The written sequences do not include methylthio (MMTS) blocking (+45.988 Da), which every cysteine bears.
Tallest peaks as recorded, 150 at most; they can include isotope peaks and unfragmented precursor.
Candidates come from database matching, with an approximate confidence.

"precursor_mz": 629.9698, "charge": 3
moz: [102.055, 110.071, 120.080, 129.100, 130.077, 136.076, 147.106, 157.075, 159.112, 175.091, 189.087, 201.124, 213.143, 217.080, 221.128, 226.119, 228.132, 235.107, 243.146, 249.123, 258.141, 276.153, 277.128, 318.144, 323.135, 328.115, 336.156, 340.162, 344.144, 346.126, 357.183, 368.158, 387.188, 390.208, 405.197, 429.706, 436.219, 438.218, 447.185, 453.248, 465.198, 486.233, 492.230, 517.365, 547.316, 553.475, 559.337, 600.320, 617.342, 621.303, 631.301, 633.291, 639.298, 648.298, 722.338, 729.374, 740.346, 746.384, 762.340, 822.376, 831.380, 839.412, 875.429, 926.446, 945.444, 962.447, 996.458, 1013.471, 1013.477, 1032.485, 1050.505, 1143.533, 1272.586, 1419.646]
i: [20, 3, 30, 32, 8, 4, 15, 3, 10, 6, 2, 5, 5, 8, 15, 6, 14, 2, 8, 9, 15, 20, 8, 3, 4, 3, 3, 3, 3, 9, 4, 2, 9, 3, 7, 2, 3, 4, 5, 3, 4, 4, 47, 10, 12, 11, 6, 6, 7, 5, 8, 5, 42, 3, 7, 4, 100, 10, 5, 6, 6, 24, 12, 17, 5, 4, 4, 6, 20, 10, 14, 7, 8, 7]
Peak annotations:
276.153: y(2)
405.197: y(3)
492.230: y(4)
639.298: y(5)
740.346: y(6)
839.412: y(7)
926.446: y(8)
1013.477: y(9)
228.132: b(2)
617.342: b(5)
746.384: b(6)
875.429: b(7)
438.218: b(7)^2+
962.447: b(8)
258.141: y(2)-18
387.188: y(3)-18
722.338: y(6)-18
822.376: y(7)-17
996.458: y(9)-17
453.248: b(4)-17
600.320: b(5)-17
429.706: b(7)-17^2+
945.444: b(8)-17
189.087: int. ES-28
201.124: int. VT
217.080: int. ES
221.128: int. TF-28
235.107: int. FS
243.146: int. NK
249.123: int. TF
318.144: int. TFS-18
328.115: int. EES-18
336.156: int. TFS
346.126: int. EES
465.198: int. TFSE
102.055: imm E
120.080: imm F
Best candidate: LNNKFEESSVTFSEEK
Assignment confidence: very strong, 99%
Also possible: none close
PTMs: none
Monoisotopic mass: 1886.8898 Da
Error: -1.2 ppm
Share of listed intensity explained: 66%
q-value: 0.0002
Neutral mass: 1886.888 Da
Stretches of unproven order: L1-N2, N3-F5, E15-K16

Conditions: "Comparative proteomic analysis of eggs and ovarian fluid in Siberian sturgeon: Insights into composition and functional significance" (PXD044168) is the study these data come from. Origin (species): Acipenser baerii. The proteins underwent trypsin digestion. Instrument of acquisition: Orbitrap Exploris 480.